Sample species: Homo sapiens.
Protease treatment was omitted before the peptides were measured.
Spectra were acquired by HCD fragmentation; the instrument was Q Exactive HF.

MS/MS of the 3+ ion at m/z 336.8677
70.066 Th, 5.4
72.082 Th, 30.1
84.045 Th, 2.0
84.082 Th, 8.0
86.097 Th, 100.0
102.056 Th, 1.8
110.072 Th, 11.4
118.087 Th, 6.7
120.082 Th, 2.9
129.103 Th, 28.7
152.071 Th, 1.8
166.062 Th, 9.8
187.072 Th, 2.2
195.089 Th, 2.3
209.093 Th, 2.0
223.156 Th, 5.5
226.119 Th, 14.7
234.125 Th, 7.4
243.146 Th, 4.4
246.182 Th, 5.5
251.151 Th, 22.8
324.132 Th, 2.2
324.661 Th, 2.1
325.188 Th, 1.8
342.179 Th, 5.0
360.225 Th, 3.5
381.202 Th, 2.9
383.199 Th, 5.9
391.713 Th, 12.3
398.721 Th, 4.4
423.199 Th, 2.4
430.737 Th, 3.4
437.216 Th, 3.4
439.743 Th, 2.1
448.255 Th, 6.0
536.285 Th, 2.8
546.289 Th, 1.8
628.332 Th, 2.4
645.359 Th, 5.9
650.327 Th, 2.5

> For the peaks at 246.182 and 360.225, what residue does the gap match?
gap=114.043; residue=asparagine (N); residue mass=114.043

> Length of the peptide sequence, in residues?
Length: 9 residues.

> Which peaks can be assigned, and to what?
y1 +V: 118.087
y2 +K: 246.182
y3 +N: 360.225
y6 +GEV: 645.359
y7 2+ +H: 391.713
y8 2+ +L: 448.255
b6 2+: 325.188
y6-NH3: 628.332
y7-NH3 2+: 383.199
y8-NH3 2+: 439.743
int. GE: 187.072
int. HG: 195.089
int. LH-CO: 223.156
int. NK: 243.146
int. LH: 251.151
int. HGE: 324.132
int. HGEV: 423.199
int. LHGE: 437.216
imm. V: 72.082
imm. E-H2O: 84.045
imm. K-NH3: 84.082
imm. L/I: 86.097
imm. E: 102.056
imm. H: 110.072

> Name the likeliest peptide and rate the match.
{"ILHGEVNKV": "99%"}

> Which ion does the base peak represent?
m/z 86.097 represents imm. L/I, namely the immonium ion of leucine or isoleucine.

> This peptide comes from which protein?
Nucleoporin-62 C-terminal-like protein (NUP62CL, Q9H1M0), residues 118 to 126.

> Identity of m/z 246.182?
The peak at m/z 246.182 comes from y2, that is, the last 2 residues (KV), charge 1+.